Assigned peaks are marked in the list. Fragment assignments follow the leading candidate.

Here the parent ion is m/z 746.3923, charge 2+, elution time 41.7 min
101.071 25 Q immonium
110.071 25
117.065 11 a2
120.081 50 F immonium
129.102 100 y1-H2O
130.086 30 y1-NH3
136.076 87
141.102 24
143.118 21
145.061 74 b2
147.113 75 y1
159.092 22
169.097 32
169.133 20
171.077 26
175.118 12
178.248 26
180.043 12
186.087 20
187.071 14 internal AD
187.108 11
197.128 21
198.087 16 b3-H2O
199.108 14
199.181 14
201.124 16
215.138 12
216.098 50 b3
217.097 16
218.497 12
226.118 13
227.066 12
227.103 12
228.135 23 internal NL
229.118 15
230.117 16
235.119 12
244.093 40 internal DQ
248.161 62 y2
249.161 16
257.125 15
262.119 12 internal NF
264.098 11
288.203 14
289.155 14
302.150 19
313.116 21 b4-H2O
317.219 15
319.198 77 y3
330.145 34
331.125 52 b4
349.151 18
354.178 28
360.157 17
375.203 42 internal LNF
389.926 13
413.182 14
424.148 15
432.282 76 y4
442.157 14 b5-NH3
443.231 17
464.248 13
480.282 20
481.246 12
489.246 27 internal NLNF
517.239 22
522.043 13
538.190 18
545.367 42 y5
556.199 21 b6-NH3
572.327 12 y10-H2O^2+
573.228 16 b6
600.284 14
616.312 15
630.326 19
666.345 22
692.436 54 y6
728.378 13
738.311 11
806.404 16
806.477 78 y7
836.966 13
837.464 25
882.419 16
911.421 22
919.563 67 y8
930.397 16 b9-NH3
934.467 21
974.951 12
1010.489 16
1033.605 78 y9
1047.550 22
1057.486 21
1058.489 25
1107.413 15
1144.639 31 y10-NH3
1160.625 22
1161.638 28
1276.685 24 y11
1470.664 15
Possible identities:
- SGADQNLNFILATK, 0.99
Elemental formula: C65H106N18O22
Calculated mass: 1490.7729 Da
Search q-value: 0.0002
Taxon: Prevotella intermedia
Precursor neutral mass: 1490.770 Da
Order not shown by the fragments: S1-G2

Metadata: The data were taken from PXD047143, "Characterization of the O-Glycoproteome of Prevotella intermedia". The specimen is from Prevotella intermedia ATCC 25611 = DSM 20706. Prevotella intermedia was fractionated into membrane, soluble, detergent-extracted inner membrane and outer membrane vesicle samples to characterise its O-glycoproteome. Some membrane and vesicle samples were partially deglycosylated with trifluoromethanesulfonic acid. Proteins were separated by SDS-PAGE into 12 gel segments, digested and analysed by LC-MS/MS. Sample conditions: strain: ATCC 25611. The enzyme used for digestion was trypsin. The peptides were measured on Orbitrap Fusion Lumos.